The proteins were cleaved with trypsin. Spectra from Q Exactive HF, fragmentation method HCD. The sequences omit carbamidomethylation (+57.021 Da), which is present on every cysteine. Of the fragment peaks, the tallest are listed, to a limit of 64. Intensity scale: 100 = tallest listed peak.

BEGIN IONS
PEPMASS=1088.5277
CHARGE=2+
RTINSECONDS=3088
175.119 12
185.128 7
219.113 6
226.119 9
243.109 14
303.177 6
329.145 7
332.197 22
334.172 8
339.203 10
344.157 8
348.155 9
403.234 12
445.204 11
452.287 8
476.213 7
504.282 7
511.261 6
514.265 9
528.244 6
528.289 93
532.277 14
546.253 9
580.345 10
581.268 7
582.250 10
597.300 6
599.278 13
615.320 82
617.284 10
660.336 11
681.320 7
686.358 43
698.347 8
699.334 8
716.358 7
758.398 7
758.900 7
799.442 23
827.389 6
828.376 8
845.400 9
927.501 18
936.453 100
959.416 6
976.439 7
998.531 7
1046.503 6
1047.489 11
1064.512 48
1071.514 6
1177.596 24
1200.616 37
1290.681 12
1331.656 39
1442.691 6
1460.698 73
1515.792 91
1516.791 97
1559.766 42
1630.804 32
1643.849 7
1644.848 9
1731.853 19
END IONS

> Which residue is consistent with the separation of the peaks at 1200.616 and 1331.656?
The residue mass of methionine (M) is 131.040, which matches the gap of 131.040.

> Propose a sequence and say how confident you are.
TTNQTAVEMICQLASPQQR
Est. probability: 99%
Could also be: none

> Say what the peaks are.
y4 528.289 | y5 615.320 | y12 1460.698 | y6 686.358 | y13 1559.766 | y11 1331.656 | y10 1200.616 | y14 1630.804 | y7 799.442 | y15 1731.853 | y8 927.501 | int. NQ 243.109 | b6-H2O 599.278 | y1 175.119 | b4 445.204 | b6 617.284 | b8 845.400 | b5 546.253 | int. PQ 226.119 | b7-H2O 698.347 | b7-NH3 699.334 | b8-NH3 828.376 | int. TNQ 344.157 | b7 716.358 | b9 976.439 | int. LA 185.128 | y2 303.177 | b5-H2O 528.244 | b10-H2O 1071.514 | y4-NH3 511.261 | b9-NH3 959.416 | b8-H2O 827.389 | y12-H2O 1442.691

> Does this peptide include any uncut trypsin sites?
It has none.

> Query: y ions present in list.
y1, y2, y4, y5, y6, y7, y8, y10, y11, y12, y13, y14 and y15.

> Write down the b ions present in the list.
b4, b5, b6, b7, b8 and b9.

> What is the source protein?
HrEpiB (sll0576, P74729), residues 95 to 113.